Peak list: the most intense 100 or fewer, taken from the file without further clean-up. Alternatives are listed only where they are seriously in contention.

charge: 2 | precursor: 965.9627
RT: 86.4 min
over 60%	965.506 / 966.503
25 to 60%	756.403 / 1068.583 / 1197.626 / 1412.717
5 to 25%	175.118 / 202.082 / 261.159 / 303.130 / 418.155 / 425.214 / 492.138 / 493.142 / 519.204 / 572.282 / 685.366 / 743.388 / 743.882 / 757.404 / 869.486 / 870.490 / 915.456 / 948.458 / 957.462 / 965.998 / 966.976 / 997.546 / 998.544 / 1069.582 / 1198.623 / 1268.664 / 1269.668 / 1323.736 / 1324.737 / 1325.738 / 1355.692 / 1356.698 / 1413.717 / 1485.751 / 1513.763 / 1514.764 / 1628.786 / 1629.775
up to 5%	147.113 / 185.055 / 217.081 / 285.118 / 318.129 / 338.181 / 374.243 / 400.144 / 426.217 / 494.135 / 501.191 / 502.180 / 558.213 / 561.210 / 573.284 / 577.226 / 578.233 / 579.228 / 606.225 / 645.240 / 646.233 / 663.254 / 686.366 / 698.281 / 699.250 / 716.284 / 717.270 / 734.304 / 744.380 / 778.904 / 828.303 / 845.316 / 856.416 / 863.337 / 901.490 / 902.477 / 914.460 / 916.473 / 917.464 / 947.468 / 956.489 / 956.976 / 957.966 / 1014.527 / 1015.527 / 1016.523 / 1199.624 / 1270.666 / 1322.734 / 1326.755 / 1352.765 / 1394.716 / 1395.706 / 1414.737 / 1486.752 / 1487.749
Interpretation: SNTDTGSAEAQIALFSYR 99%
Elemental formula: C82H127N23O31
Calculated mass: 1929.9068 Da
Mass error: +2.1 ppm
Bond coverage: 16 of 17
Protein match: Small ribosomal subunit protein uS15 (rpsO, A0A139L164)
Protein positions: 18-35
Precursor neutral mass: 1929.911 Da
Peak identities: {"175.118": "y1", "185.055": "b2-NH3", "202.082": "b2", "217.081": "int TD", "261.159": "int LF", "285.118": "b3-H2O", "303.130": "b3", "318.129": "int TDT", "338.181": "y2", "400.144": "b4-H2O", "418.155": "b4", "425.214": "y3", "426.217": "y3 iso1", "501.191": "b5-H2O", "502.180": "b5-NH3", "519.204": "b5", "558.213": "b6-H2O", "572.282": "y4", "573.284": "y4 iso1", "645.240": "b7-H2O", "646.233": "b7-NH3", "663.254": "b7", "685.366": "y5", "686.366": "y5 iso1", "716.284": "b8-H2O", "717.270": "b8-NH3", "756.403": "y6", "757.404": "y6 iso1", "856.416": "y16-H2O++", "863.337": "b9", "869.486": "y7", "870.490": "y7 iso1", "997.546": "y8", "998.544": "y8 iso1", "1068.583": "y9", "1069.582": "y9 iso1", "1197.626": "y10", "1198.623": "y10 iso1", "1199.624": "y10 iso2", "1268.664": "y11", "1269.668": "y11 iso1", "1270.666": "y11 iso2", "1355.692": "y12", "1356.698": "y12 iso1", "1394.716": "y13-H2O", "1412.717": "y13", "1413.717": "y13 iso1", "1513.763": "y14", "1514.764": "y14 iso1", "1628.786": "y15"}

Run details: Digestion of the proteins employed trypsin. Precursors were fragmented using HCD; instrument: Orbitrap Exploris 480.